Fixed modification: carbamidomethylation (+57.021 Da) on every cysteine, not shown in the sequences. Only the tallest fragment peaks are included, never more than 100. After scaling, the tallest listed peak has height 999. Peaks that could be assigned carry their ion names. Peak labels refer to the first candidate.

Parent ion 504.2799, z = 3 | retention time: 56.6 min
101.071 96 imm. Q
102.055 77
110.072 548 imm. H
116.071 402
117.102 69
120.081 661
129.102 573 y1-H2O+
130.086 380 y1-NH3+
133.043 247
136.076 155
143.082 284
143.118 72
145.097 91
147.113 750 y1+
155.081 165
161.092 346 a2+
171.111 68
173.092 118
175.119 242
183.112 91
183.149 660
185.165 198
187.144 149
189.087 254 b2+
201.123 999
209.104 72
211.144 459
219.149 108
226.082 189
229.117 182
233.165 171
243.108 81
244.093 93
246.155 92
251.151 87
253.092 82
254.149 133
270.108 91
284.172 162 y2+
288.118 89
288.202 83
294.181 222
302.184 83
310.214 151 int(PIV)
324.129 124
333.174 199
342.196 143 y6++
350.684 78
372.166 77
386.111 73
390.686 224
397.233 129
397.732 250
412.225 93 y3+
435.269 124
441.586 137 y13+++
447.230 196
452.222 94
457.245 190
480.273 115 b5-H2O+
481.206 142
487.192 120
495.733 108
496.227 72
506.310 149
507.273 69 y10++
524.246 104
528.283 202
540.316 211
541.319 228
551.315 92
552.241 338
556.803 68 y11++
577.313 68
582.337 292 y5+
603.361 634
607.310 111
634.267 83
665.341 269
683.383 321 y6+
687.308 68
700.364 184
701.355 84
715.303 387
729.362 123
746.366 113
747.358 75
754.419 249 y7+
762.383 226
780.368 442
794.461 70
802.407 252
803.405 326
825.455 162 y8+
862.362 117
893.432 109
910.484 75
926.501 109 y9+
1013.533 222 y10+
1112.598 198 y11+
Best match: STPIVSTAATGLQHK
Confidence in the match: almost certain
Mods: none | Theoretical neutral mass: 1509.8151 Da | Mass error: +1.8 ppm | Intensity explained: 27% | Bonds covered: 11 of 14 | Order not shown by the fragments: S1-T2, P3-I4, G11-L12

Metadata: Protease for the digest: trypsin. Fragmentation by HCD.